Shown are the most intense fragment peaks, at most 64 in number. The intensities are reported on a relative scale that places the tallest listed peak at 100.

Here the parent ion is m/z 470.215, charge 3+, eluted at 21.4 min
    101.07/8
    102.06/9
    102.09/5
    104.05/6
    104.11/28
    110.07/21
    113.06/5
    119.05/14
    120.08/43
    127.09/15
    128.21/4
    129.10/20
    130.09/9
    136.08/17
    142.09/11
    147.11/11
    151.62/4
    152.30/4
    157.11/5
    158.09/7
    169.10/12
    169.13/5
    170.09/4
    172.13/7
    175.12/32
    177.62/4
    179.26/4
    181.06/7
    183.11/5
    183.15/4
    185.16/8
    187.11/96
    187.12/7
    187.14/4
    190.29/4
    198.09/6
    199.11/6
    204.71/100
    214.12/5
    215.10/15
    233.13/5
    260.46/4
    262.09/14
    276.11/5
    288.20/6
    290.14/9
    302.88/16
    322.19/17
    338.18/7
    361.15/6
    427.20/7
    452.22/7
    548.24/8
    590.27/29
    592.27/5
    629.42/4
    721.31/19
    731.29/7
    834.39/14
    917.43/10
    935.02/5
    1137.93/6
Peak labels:
| m/z | ion |
|---|---|
| 104.05 | imm. M |
| 110.07 | imm. H |
| 136.08 | imm. Y |
| 157.11 | y1-H2O |
| 158.09 | y1-NH3 |
| 175.12 | y1 |
| 187.11 | a2 |
| 215.10 | b2 |
| 290.14 | y2 |
| 361.15 | y5++ |
| 427.20 | y3 |
| 548.24 | y8++ |
| 590.27 | y4 |
| 721.31 | y5 |
| 834.39 | y6 |
| 917.43 | y7-CH4SO |
Best match: DVVNM(+15.99)LMYHDR
Probability: 99%
Mods: oxidation on M5
Elemental formula: C59H93N17O19S2
Explained intensity: 38%
Backbone bonds with an ion: 8 of 10
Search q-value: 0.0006
Protein match: Glycogen phosphorylase, brain form (Pygb, Q8CI94)
Position in protein: 761-771
Organism: Mus musculus
Observed mass: 1407.623 Da

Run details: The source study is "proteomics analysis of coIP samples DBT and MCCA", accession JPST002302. Source organism: Mus musculus. Sample conditions: genotype: wild type; treatment: anti-DBT antibody pull-down. Digestion: trypsin. Mass spectrometer Q Exactive, fragmentation HCD.